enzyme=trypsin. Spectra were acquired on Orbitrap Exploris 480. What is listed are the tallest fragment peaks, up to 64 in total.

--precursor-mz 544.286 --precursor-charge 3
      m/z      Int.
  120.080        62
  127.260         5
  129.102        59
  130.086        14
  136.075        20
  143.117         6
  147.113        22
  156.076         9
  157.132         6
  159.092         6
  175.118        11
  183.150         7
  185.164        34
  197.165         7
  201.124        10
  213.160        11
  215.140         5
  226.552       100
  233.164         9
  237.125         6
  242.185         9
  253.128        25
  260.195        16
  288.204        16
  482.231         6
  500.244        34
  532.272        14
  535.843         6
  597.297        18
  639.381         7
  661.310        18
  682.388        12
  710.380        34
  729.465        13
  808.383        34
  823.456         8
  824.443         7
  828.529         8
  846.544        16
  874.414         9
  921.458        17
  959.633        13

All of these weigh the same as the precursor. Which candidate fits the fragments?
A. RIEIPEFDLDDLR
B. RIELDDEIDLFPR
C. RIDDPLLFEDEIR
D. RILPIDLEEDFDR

RIDDPLLFEDEIR, option C. Matched b and y ions stand at 2 for A, 1 for B, 10 for C and 1 for D.

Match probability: 99%
Ions assigned:
* 120.080 = Imm-F
* 710.380 = b6
* 808.383 = y6
* 500.244 = b4
* 597.297 = b5
* 661.310 = y5
* 921.458 = y7
* 288.204 = y2
* 532.272 = y4
* 682.388 = a6
* 175.118 = y1
* 823.456 = b7
* 482.231 = b4-H2O